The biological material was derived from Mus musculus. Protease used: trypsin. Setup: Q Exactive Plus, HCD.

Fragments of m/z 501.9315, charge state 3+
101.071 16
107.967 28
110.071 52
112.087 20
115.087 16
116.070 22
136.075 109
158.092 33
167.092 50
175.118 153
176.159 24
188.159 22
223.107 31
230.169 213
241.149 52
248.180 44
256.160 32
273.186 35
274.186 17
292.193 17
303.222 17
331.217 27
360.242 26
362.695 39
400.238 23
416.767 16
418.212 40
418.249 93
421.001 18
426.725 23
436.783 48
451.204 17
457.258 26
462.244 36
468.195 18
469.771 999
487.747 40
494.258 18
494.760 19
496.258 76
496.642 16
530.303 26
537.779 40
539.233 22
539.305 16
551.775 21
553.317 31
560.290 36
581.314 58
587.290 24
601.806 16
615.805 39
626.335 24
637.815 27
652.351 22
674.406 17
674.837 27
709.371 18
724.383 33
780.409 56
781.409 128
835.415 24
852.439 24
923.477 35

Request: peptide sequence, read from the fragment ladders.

From precursor m/z 501.9315 and charge 3+, the neutral mass comes to 1502.773 Da.

y ions read from the C-terminal end; the starting point is water plus a proton (19.018):
y1 175.118: +156.100 = R
y2 274.186: +99.068 = V
y4 530.303: +256.117 = a gap consistent with Q + Q
y5 724.383: +194.080 = H(+57.02)
y6 852.439: +128.056 = Q
y7 923.477: +71.038 = A
The whole peptide (MH+) lies 580.30 above the last y ion, matching a stretch of undetermined residues

In the b series, reading runs from the N-terminus and begins at a proton (1.007):
b1 331.217: +330.210 = T with the terminal +229.16
b2 418.249: +87.032 = S
b3 581.314: +163.065 = Y
b4 652.351: +71.037 = A
b5 780.409: +128.058 = Q

The steps fix [TMT6plex]-TSYAQH[Carbamidomethyl][256.117 Da]VR, where a mass stands for residues that they leave open.

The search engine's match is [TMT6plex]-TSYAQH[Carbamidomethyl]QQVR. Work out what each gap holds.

256.117 = QQ (calculated 256.117)
Total: 1502.779 Da calculated, 1502.773 Da from the precursor.

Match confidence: 90%
Fragment matches:
y1 175.118
y2 274.186
y4 530.303
y5 724.383
y5++ 362.695
y6 852.439
y6++ 426.725
y7 923.477
y7++ 462.244
y9++ 587.290
b1 331.217
b2 418.249
b3 581.314
b4 652.351
b5 780.409
b6++ 487.747
b7++ 551.775
b8++ 615.805
y1-NH3 158.092
y6-NH3 835.415
y6-NH3++ 418.212
b2-H2O 400.238
a1 303.222
a3 553.317
prec-NH3+++ 496.258
internal-QH[Carbamidomethyl]Q 451.204
imm Q 101.071
imm H 110.071
imm R-NH3 112.087
imm Y 136.075
cleaved tag 230.169